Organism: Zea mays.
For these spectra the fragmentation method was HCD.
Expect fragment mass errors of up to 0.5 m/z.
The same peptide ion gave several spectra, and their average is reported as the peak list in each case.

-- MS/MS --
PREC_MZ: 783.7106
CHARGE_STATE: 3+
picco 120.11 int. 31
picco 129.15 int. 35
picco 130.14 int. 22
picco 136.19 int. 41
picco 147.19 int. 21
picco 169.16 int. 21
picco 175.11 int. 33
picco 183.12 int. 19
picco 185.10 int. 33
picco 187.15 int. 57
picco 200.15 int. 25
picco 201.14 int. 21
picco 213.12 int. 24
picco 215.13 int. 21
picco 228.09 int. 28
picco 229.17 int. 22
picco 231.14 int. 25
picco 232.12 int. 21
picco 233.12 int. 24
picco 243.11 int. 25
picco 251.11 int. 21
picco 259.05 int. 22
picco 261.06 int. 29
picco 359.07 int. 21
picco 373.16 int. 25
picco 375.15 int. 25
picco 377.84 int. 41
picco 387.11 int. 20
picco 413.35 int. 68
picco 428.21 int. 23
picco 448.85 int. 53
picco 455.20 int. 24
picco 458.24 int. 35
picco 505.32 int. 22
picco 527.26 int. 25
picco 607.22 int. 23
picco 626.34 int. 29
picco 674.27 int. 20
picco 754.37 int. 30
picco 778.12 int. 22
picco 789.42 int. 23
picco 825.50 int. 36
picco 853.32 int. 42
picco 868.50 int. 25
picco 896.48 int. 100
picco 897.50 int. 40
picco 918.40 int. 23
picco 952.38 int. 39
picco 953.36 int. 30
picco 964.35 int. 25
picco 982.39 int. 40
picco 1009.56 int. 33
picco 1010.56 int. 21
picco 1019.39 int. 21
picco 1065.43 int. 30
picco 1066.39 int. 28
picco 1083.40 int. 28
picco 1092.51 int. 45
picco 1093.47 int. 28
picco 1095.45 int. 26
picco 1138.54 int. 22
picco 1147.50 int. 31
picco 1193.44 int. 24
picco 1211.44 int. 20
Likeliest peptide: RLEQVQAALEGATEDMDLM[Oxidation]GR
Probability: 70%
Also possible: RLEQVQAALEGATEDM[Oxidation]DLMGR (prob. 30%)
These differ only in where the modification sits.
Peak labels (best match):
129.15,a1
175.11,y1
200.15,b3²⁺
215.13,y2-NH3
232.12,y2
377.84,b6²⁺
413.35,b7²⁺
448.85,b8²⁺
505.32,b9²⁺
527.26,b4
607.22,y5
626.34,b5
754.37,b6
789.42,y15-H2O²⁺
825.50,b7
853.32,y7
868.50,a8
896.48,b8
897.50,b8 13C
964.35,y8-H2O
982.39,y8
1009.56,b9
1010.56,b9 13C
1065.43,y9-H2O
1083.40,y9
1138.54,b10
1193.44,y11-H2O
1211.44,y11